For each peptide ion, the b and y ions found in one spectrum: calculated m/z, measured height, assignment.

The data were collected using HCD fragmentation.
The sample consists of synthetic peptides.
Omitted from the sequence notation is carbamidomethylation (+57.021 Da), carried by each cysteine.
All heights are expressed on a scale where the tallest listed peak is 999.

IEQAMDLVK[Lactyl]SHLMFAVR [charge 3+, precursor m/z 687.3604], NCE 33
175.119; 369 y(1)
243.134; 612 b(2)
274.187; 96 y(2)
345.224; 248 y(3)
371.193; 186 b(3)
437.242; 152 y(7)++
480.758; 132 y(8)++
492.293; 274 y(4)
573.270; 105 b(5)
580.816; 496 y(9)++
623.333; 473 y(5)
630.350; 400 y(10)++
686.892; 274 y(11)++
688.297; 190 b(6)
736.417; 291 y(6)
744.406; 358 y(12)++
809.926; 513 y(13)++
845.444; 293 y(14)++
873.476; 613 y(7)
900.450; 159 b(8)
909.474; 93 y(15)++
943.481; 81 b(16)++
960.508; 999 y(8)
1160.625; 943 y(9)
1259.693; 457 y(10)
1372.777; 126 y(11)
1487.804; 211 y(12)

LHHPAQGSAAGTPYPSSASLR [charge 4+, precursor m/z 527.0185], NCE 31
175.119; 228 y(1)
251.150; 112 b(2)
288.203; 82 y(2)
342.682; 37 b(6)++
343.174; 83 b(11)+++
359.198; 412 y(7)++
375.235; 104 y(3)
388.209; 280 b(3)
414.709; 53 b(8)++
446.272; 111 y(4)
450.228; 225 b(9)++
463.562; 23 b(14)+++
485.262; 74 b(4)
485.746; 355 b(10)++
489.256; 10 y(9)++
514.257; 234 b(11)++
533.304; 206 y(5)
564.781; 110 b(12)++
620.336; 234 y(6)
639.328; 133 y(13)++
644.318; 4 b(20)+++
684.358; 7 b(6)
717.389; 999 y(7)
775.384; 5 y(16)++
828.411; 5 b(8)
880.452; 14 y(8)
899.448; 11 b(9)
970.485; 62 b(10)
977.505; 42 y(9)
1027.507; 45 b(11)
1128.554; 32 b(12)

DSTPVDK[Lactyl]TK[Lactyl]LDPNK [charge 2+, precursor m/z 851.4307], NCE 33
147.113; 186 y(1)
261.156; 132 y(2)
358.208; 999 y(3)
473.235; 290 y(4)
586.320; 162 y(5)
699.877; 513 y(11)++
786.436; 201 y(6)
887.483; 353 y(7)
1087.599; 132 y(8)
1202.626; 689 y(9)
1301.695; 227 y(10)
1398.747; 521 y(11)

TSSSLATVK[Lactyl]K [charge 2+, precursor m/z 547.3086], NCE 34
147.113; 382 y(1)
189.087; 495 b(2)
347.229; 999 y(2)
446.297; 298 y(3)
476.235; 39 b(5)
547.272; 107 b(6)
547.345; 553 y(4)
618.382; 892 y(5)
648.320; 142 b(7)
731.466; 244 y(6)
818.498; 371 y(7)
905.530; 691 y(8)
947.504; 55 b(9)
992.562; 136 y(9)

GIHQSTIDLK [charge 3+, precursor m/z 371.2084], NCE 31
147.113; 742 y(1)
171.113; 245 b(2)
244.658; 25 y(4)++
260.197; 999 y(2)
262.135; 12 b(5)++
295.181; 16 y(5)++
308.172; 208 b(3)
312.659; 42 b(6)++
369.201; 33 b(7)++
375.224; 552 y(3)
436.230; 165 b(4)
471.256; 130 y(8)++
483.256; 3 b(9)++
488.308; 436 y(4)
523.262; 79 b(5)
589.356; 179 y(5)
624.310; 175 b(6)
676.388; 32 y(6)
737.394; 22 b(7)
804.446; 24 y(7)
852.421; 3 b(8)

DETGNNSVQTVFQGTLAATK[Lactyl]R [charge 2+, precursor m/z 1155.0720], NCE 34
175.119; 314 y(1)
245.077; 92 b(2)
346.124; 91 b(3)
375.235; 100 y(2)
476.283; 205 y(3)
547.320; 196 y(4)
618.357; 274 y(5)
631.232; 60 b(6)
731.441; 140 y(6)
889.510; 405 y(8)
1017.569; 313 y(9)
1164.637; 999 y(10)
1263.706; 368 y(11)
1364.753; 364 y(12)
1492.812; 381 y(13)
1591.880; 115 y(14)
1678.912; 136 y(15)

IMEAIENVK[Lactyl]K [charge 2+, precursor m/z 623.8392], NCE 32
147.113; 999 y(1)
245.132; 220 b(2)
347.229; 196 y(2)
374.174; 234 b(3)
445.212; 152 b(4)
446.297; 52 y(3)
558.296; 212 b(5)
560.340; 45 y(4)
689.383; 148 y(5)
802.467; 183 y(6)
873.504; 182 y(7)
1002.547; 141 y(8)
1133.587; 45 y(9)

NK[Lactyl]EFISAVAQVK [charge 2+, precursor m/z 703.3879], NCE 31
147.113; 212 y(1)
246.181; 108 y(2)
315.166; 999 b(2)
374.240; 65 y(3)
431.719; 25 b(7)++
444.209; 445 b(3)
445.277; 315 y(4)
516.772; 15 b(9)++
544.345; 140 y(5)
591.277; 114 b(4)
615.382; 68 y(6)
646.366; 22 y(11)++
702.414; 707 y(7)
704.361; 381 b(5)
815.499; 198 y(8)
961.499; 46 b(8)
962.567; 469 y(9)
1091.609; 283 y(10)

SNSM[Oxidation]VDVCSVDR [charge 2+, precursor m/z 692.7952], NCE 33
175.119; 999 y(1)
202.082; 512 b(2)
289.114; 278 b(3)
290.146; 196 y(2)
389.214; 111 y(3)
436.150; 173 b(4)
476.246; 334 y(4)

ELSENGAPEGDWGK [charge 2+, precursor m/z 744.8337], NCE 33
147.113; 235 y(1)
204.134; 676 y(2)
243.134; 170 b(2)
330.166; 46 b(3)
390.214; 248 y(3)
505.241; 42 y(4)
562.262; 182 y(5)
701.310; 62 b(7)
788.357; 999 y(7)
859.394; 127 y(8)
916.416; 155 y(9)
1030.459; 199 y(10)
1159.501; 41 y(11)
1246.533; 104 y(12)
1285.533; 32 b(12)

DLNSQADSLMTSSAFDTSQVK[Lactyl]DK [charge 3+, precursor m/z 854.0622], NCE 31
147.113; 516 y(1)
229.118; 775 b(2)
262.140; 690 y(2)
281.166; 59 y(4)++
343.161; 353 b(3)
345.195; 71 y(5)++
430.193; 525 b(4)
462.256; 999 y(3)
558.252; 170 b(5)
561.324; 501 y(4)
570.283; 120 y(9)++
629.289; 166 b(6)
689.383; 280 y(5)
744.316; 18 b(7)
776.415; 823 y(6)
831.348; 165 b(8)
877.463; 522 y(7)
944.432; 278 b(9)
992.490; 929 y(8)
1075.472; 241 b(10)
1139.558; 905 y(9)
1150.023; 7 b(21)++
1207.537; 6 b(22)++
1263.552; 27 b(12)
1297.627; 134 y(11)
1384.659; 173 y(12)
1485.707; 75 y(13)
1568.690; 8 b(15)
1616.747; 9 y(14)
1816.863; 6 y(16)

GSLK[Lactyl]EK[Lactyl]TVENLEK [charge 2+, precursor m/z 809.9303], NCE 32
145.061; 11 b(2)
147.113; 760 y(1)
258.145; 896 b(3)
276.155; 999 y(2)
389.239; 81 y(3)
458.261; 45 b(4)
632.325; 138 y(5)
681.362; 294 y(10)++
731.393; 201 y(6)
787.420; 60 b(6)
832.441; 324 y(7)
888.467; 14 b(7)
1032.557; 218 y(8)
1161.600; 280 y(9)
1361.716; 108 y(10)

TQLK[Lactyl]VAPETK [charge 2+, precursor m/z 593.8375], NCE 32
147.113; 196 y(1)
230.114; 999 b(2)
248.160; 275 y(2)
321.695; 10 b(5)++
343.198; 150 b(3)
377.203; 28 y(3)
422.742; 33 y(7)++
470.261; 19 b(8)++
474.256; 724 y(4)
479.284; 80 y(8)++
543.314; 100 b(4)
545.293; 507 y(5)
642.382; 52 b(5)
644.361; 471 y(6)
713.419; 40 b(6)
844.477; 338 y(7)
957.562; 501 y(8)
1085.620; 7 y(9)

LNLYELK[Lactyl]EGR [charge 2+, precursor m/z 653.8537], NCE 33
175.119; 77 y(1)
228.134; 999 b(2)
232.140; 145 y(2)
341.218; 205 b(3)
361.183; 154 y(3)
483.748; 13 y(7)++
561.299; 270 y(4)
633.324; 12 b(5)
674.383; 421 y(5)
803.426; 756 y(6)
966.489; 885 y(7)
1079.573; 474 y(8)
1193.616; 123 y(9)